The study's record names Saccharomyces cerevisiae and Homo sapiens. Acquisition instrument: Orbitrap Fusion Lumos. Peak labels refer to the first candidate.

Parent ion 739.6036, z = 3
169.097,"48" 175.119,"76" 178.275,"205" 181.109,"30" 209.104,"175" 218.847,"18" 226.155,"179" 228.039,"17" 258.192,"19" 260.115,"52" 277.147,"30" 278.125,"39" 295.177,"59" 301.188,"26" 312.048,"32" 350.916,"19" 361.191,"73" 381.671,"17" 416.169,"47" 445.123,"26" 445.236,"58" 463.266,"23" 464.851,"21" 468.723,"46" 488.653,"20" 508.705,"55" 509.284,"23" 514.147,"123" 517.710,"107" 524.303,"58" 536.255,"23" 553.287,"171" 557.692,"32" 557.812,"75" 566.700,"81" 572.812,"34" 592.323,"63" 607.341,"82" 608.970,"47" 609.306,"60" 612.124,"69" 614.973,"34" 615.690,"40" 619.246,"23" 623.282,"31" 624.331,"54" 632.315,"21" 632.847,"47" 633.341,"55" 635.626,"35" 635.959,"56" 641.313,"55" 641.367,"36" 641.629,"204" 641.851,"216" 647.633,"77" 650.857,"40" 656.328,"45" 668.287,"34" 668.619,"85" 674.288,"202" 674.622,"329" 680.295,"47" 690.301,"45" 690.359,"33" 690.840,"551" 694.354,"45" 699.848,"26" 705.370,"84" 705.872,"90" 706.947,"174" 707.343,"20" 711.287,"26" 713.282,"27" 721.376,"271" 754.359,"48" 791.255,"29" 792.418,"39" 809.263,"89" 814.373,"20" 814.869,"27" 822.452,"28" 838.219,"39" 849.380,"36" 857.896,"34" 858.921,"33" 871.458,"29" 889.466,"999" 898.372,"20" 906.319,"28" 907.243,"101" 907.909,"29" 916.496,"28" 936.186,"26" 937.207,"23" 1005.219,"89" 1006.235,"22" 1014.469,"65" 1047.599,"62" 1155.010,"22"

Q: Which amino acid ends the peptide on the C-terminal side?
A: Arginine, written R.

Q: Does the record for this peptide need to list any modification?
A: Yes, it has phosphorylation on S3, phosphorylation on S4, phosphorylation on S5 and phosphorylation on S8.

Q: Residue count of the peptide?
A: It has 19 residues.

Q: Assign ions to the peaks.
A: 175.119 y1 | 553.287 y5 | 277.147 y5^2 | 721.376 y7 | 361.191 y7^2 | 792.418 y8 | 889.466 y9 | 445.236 y9^2 | 509.284 y10^2 | 557.812 y11^2 | 641.313 y12^2 | 754.359 y14^2 | 209.104 b2 | 536.255 y5-NH3 | 871.458 y9-H2O | 592.323 y12-H3PO4^2 | 705.370 y14-H3PO4^2 | 278.125 b3-H3PO4 | 445.123 b4-H3PO4 | 612.124 b5-H3PO4 | 838.219 b7-H3PO4 | 1005.219 b8-H3PO4 | 615.690 b10-H3PO4^2 | 181.109 a2 | 706.947 prec-H3PO4^3 | 619.246 PES(+79.97)PK internal | 705.872 y14-H3PO4^2 isotope | 1006.235 b8-H3PO4 isotope

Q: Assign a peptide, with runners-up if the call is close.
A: HAS(+79.97)S(+79.97)S(+79.97)PES(+79.97)PKPAPAPGSHR
Confidence in the match: 99%
Other contenders: none

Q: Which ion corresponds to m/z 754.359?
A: The ion observed at m/z 754.359 is y14^2. It represents the last 14 residues (PESPKPAPAPGSHR), charge 2+.

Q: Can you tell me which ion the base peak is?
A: Assignment for m/z 889.466: y9, i.e. the last 9 residues (PAPAPGSHR), charge 1+.

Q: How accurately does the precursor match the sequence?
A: The calculated value is m/z 739.6037, and the resulting error is -0.1 ppm.

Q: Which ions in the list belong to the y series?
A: y1, y5, y7, y8, y9, y10, y11, y12 and y14.